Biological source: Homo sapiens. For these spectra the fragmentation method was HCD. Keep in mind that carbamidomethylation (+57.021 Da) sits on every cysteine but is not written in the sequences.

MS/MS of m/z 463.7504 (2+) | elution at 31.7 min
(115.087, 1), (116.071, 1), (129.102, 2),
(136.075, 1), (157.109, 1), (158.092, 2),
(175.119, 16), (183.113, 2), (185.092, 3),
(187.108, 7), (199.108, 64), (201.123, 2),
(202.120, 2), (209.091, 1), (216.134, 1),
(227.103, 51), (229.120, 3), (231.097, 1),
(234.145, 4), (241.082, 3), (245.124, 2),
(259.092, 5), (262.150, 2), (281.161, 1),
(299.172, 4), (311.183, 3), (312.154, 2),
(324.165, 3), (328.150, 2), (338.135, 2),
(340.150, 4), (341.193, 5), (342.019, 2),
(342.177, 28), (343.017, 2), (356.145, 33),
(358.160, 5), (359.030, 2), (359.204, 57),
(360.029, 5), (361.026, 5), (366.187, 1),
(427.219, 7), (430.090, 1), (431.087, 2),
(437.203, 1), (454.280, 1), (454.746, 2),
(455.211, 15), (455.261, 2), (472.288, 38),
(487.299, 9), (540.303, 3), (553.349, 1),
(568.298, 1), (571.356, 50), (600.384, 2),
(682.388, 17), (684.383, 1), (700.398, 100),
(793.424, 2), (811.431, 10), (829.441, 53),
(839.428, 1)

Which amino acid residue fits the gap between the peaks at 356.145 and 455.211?
The two peaks differ by 99.066; this matches valine (V), residue mass 99.068.

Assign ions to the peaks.
* 175.119 = y1 +R
* 262.150 = y2 +S
* 359.204 = y3 +P
* 472.288 = y4 +I
* 571.356 = y5 +V
* 700.398 = y6 +E
* 829.441 = y7 +E
* 227.103 = b2 +PE
* 356.145 = b3 +E
* 455.211 = b4 +V
* 568.298 = b5 +I
* 157.109 = y1-18
* 158.092 = y1-17
* 245.124 = y2-17
* 341.193 = y3-18
* 342.177 = y3-17
* 454.280 = y4-18
* 455.261 = y4-17
* 553.349 = y5-18
* 682.388 = y6-18
* 811.431 = y7-18
* 209.091 = b2-18
* 338.135 = b3-18
* 437.203 = b4-18
* 199.108 = a2
* 328.150 = a3
* 427.219 = a4
* 540.303 = a5
* 454.746 = precursor-18^2
* 185.092 = internal-PS
* 201.123 = internal-EV-28
* 229.120 = internal-EV
* 231.097 = internal-EE-28
* 241.082 = internal-EE-18
* 259.092 = internal-EE
* 340.150 = internal-EEV-18
* 358.160 = internal-EEV

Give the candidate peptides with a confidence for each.
PEEVIPSR
Estimated confidence: confident, 99%
Also possible: none

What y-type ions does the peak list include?
y1, y2, y3, y4, y5, y6 and y7.

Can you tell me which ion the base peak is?
That's y6 at m/z 700.398, in other words the last 6 residues (EVIPSR), charge 1+.